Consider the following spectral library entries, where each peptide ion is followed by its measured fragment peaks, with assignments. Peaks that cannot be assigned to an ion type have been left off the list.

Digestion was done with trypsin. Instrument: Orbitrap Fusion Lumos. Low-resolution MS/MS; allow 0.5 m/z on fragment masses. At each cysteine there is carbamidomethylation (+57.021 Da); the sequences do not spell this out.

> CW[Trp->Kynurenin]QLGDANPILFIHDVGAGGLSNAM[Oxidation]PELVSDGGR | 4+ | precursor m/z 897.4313
133.03 5 a1
289.23 27 y3
351.14 28 b2
404.16 5 y4
461.19 5 b3-H2O
465.20 18 y9++
479.14 30 b3
480.19 9 b3 iso1
491.17 22 y5
492.24 6 y5 iso1
538.87 10 y10++
590.28 20 y6
591.25 7 y6 iso1
703.37 22 y7
704.33 8 y7 iso1
764.26 4 b6
832.39 11 y8
833.48 5 y8 iso1
835.31 5 b7
911.46 5 y9-H2O
929.47 100 y9
930.46 50 y9 iso1
949.40 6 b8
1063.81 9 b20++
1076.49 7 y10
1077.41 5 y10 iso1
Conf.: probable, 90%